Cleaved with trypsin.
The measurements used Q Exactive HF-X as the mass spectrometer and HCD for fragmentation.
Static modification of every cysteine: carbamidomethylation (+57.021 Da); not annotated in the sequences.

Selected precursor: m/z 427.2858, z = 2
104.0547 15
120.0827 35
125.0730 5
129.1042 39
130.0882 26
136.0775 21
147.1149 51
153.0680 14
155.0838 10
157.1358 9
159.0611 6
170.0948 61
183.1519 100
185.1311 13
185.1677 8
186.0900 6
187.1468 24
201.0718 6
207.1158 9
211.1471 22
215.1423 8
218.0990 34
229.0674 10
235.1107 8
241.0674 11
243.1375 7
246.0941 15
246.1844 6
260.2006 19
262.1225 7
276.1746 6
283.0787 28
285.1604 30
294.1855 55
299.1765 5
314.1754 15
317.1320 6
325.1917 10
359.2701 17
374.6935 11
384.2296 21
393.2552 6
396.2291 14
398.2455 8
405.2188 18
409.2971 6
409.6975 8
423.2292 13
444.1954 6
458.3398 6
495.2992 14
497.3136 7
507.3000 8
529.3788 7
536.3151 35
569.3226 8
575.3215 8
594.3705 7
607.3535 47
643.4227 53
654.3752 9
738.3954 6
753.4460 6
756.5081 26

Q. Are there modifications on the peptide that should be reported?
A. No, none to report.

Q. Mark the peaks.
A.
y1 +K	147.11
y2 +L	260.20
y3 +V	359.27
y4 +V	458.34
y5 +A	529.38
y6 +N	643.42
y7 +I	756.51
b2 +PI	211.15
b3 +N	325.19
b4 +A	396.23
b5 +V	495.30
b6 +V	594.37
y1-H2O	129.10
y1-NH3	130.09
a2	183.15
internal NAV	285.16
internal INA	299.18
internal NAVV	384.23
internal INAV	398.25

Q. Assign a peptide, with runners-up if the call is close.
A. PINAVVLK
Reliability: 0.99

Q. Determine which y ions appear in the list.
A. y1, y2, y3, y4, y5, y6 and y7.

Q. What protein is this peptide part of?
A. Putative hemin transport system permease protein HrtB (BTBSAS_210012, A0A1D2KDE2, Brochothrix thermosphacta), residues 197 to 204.

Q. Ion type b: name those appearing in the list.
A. b2, b3, b4, b5 and b6.